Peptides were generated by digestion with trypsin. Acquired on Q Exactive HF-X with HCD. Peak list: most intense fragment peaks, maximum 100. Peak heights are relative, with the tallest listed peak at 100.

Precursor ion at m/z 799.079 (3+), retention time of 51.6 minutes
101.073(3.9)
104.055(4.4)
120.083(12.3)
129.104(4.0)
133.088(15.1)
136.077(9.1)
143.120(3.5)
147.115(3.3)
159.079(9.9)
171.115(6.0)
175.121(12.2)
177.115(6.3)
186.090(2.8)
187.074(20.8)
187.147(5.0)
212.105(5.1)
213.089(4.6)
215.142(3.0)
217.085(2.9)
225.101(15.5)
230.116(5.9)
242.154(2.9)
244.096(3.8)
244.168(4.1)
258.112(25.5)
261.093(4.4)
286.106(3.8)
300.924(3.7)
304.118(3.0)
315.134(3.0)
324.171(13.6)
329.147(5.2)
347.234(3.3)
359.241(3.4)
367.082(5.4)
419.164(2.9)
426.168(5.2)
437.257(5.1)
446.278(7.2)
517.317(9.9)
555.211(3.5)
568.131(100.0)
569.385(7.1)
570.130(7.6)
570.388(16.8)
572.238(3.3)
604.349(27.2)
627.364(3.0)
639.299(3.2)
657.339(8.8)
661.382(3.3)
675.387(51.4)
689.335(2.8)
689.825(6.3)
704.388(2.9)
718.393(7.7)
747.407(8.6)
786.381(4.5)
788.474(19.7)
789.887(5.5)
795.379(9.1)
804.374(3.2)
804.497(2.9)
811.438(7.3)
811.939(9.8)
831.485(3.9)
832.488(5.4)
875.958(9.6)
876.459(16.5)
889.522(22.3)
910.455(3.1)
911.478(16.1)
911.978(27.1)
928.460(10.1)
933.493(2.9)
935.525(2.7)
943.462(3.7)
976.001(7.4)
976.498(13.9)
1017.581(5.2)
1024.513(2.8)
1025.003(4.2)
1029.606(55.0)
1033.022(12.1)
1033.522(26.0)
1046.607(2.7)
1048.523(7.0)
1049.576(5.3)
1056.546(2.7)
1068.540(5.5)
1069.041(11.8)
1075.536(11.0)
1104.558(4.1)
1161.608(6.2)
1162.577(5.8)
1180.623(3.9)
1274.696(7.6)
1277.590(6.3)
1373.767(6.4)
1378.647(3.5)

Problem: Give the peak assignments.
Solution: 175.121 y1, 359.241 y3, 446.278 y4, 517.317 y5, 604.349 y6, 675.387 y7, 788.474 y8, 889.522 y9, 1017.581 y10, 171.115 b2, 242.154 b3, 928.460 b9, 1075.536 b10, 1162.577 b11, 1277.590 b12, 639.299 b12 2+, 1378.647 b13, 689.825 b13 2+, 804.374 b15 2+, 1068.540 y20-H2O 2+, 910.455 b9-H2O, 795.379 b15-H2O 2+, 143.120 a2, 212.105 int ASA-H2O, 230.116 int ASA, 286.106 int SDT-H2O, 304.118 int SDT, 101.073 imm. Q, 120.083 imm. F, 136.077 imm. Y, 1069.041 y20-H2O 2+ M+1

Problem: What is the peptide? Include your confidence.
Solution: VAAGYHDTLFSDTQTIASASAIR, probability 0.99
Probable second peptide in the scan: SHVLLDNLTVEMAR, 2+, precursor 799.44. Ions: 225.101 b2, 324.171 b3, 437.257 b4, 933.493 y8, 1048.523 y9, 1161.608 y10, 1274.696 y11, 1373.767 y12